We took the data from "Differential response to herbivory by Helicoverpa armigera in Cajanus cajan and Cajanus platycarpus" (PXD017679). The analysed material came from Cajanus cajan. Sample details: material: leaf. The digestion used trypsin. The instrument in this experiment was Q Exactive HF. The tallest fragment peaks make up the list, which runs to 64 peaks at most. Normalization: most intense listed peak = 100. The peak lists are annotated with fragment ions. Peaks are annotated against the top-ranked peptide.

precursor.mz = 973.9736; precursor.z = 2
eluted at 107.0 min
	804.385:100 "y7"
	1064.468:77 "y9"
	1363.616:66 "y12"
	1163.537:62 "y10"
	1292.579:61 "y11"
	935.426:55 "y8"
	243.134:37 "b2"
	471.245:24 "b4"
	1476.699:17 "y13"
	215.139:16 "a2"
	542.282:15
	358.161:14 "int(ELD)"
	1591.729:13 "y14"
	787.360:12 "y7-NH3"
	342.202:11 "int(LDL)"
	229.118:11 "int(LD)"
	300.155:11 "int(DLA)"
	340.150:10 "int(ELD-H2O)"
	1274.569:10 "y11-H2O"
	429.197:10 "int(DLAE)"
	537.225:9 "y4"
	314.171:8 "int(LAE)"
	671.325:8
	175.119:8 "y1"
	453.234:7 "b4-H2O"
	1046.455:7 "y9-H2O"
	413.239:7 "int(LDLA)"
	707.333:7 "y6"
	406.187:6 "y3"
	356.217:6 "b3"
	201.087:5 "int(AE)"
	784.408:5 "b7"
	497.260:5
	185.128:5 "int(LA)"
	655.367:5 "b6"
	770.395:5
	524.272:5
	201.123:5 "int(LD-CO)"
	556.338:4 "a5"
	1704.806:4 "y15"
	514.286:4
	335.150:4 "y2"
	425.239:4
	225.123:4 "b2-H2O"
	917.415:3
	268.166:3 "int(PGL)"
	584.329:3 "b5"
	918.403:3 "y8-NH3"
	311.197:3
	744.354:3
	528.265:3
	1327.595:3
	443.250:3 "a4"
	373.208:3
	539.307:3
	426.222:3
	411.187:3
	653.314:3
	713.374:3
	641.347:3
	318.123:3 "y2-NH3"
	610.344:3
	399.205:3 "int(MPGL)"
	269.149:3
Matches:
- LELDLAEVEMPGLMAC(cam)R 99%
Theoretical neutral mass: 1945.9311 Da | Precursor mass error: +0.8 ppm | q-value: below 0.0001 | Protein match: adenosylhomocysteinase (KK1_001071, A0A151SJG3) | Species: Cajanus cajan | Precursor neutral mass: 1945.933 Da | Residues whose order the peaks leave open: L1-E2, G12-L13